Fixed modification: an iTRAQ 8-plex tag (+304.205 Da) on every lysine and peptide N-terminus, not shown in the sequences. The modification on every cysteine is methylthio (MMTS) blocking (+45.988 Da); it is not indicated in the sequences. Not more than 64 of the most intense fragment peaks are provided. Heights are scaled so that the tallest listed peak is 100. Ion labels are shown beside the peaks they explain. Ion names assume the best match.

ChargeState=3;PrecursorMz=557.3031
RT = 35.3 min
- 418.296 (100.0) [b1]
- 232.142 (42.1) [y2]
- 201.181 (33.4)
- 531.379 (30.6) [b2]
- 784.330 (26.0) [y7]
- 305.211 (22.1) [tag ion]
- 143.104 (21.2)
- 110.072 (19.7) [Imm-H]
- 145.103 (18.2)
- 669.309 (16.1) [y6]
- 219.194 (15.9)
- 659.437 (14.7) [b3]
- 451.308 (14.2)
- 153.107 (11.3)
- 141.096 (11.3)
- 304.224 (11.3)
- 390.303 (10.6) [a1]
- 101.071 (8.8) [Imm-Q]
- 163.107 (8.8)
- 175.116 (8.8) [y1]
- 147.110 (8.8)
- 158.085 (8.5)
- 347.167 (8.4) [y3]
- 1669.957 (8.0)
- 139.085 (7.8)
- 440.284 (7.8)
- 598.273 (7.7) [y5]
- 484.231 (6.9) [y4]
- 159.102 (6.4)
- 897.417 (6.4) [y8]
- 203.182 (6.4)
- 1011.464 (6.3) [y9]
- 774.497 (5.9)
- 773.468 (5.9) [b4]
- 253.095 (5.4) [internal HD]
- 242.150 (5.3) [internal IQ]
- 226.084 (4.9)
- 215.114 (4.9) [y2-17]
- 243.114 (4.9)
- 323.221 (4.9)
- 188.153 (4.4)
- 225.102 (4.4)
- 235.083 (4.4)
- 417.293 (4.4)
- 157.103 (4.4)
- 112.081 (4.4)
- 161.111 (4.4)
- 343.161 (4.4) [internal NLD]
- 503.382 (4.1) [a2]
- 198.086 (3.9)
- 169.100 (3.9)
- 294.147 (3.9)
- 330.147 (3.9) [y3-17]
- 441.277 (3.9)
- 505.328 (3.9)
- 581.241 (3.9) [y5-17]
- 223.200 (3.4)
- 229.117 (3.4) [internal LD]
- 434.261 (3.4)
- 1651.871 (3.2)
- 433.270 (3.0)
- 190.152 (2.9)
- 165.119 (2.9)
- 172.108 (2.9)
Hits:
1. LIQNLDANHDGR (prob. 99%)
Formula: C63[13C]7H116N23[15N]O23 | Calculated mass: 1668.8850 Da | Precursor error: +1.5 ppm | Share of listed intensity explained: 56% | Bond coverage: 11 of 11 | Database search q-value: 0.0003 | Neutral mass: 1668.887 Da | Stretches of unproven order: none

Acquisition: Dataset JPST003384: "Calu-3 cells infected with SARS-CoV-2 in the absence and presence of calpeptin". Species: Homo sapiens. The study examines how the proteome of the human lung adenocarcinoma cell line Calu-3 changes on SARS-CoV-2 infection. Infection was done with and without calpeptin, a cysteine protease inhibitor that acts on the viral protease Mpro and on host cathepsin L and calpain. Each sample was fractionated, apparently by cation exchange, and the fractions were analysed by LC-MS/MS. Experimental condition: strain: Calu-3; material: cells. Digestion: trypsin. The instrument in this experiment was TripleTOF 5600.